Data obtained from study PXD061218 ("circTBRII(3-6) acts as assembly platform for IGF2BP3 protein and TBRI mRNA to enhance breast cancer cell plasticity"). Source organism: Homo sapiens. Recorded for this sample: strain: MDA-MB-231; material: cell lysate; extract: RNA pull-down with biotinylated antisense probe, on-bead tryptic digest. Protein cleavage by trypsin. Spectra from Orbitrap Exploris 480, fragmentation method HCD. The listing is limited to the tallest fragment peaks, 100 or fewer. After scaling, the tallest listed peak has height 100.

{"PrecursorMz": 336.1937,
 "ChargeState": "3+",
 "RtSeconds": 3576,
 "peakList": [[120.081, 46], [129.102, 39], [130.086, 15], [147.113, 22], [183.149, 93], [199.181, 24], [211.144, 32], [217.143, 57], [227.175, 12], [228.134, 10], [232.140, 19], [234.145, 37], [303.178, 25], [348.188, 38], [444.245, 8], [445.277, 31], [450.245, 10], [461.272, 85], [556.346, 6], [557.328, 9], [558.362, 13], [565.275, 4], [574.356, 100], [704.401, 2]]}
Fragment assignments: 232.140 (y2 +GR); 303.178 (y3 +A); 450.245 (y4 +F); 565.275 (y5 +D); 557.328 (b5); 704.401 (b6 +F); 211.144 (b2-NH3); 120.081 (Imm-F)
Candidate: KVTIDFAGR, near certain, 99%
Mods: none; Precursor mass error: -1.4 ppm; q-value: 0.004; Protein: Activating signal cointegrator 1 (TRIP4, Q15650); Taxon: Homo sapiens